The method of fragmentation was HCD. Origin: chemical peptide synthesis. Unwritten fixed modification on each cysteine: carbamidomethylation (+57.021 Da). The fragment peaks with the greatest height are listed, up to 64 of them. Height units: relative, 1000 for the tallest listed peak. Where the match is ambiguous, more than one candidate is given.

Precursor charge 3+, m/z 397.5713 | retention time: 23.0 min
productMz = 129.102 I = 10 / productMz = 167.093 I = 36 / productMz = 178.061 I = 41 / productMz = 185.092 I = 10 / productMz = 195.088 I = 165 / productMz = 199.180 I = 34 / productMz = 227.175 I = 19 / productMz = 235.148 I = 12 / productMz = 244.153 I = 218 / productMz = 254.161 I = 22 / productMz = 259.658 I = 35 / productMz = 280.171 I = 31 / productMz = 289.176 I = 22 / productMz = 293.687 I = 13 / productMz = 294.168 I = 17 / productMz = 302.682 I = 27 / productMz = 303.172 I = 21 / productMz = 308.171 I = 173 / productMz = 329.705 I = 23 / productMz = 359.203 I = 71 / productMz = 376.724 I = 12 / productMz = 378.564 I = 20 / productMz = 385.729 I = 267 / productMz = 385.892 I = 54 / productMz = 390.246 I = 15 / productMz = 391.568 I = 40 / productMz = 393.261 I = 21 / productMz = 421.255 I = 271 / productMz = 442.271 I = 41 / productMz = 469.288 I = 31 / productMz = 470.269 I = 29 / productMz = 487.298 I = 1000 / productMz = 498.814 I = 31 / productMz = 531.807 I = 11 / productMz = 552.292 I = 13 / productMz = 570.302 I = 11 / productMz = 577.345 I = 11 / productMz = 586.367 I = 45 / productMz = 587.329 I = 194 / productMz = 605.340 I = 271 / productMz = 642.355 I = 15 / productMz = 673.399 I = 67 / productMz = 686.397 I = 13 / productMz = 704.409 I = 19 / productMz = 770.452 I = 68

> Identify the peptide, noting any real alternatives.
GHLLPSVPRSK
Estimated confidence: very strong, 99%
Next best: none

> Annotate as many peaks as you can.
- 487.298: y4
- 421.255: b4
- 605.340: b6
- 385.729: y7++
- 244.153: y4++
- 587.329: b6-H2O
- 308.171: b3
- 195.088: b2
- 770.452: y7
- 673.399: y6
- 586.367: y5
- 442.271: y8++
- 391.568: p-H2O+++
- 167.093: a2
- 259.658: b5++
- 199.180: internal LL-CO
- 469.288: y4-H2O
- 498.814: y9++
- 470.269: y4-NH3
- 254.161: internal PR
- 393.261: a4
- 303.172: b6++
- 378.564: y10+++
- 704.409: b7
- 227.175: internal LL
- 294.168: b6-H2O++
- 390.246: y3
- 686.397: b7-H2O
- 293.687: y5++
- 235.148: y4-H2O++
- 376.724: y7-H2O++
- 577.345: a6
- 185.092: internal PS
- 129.102: y1-H2O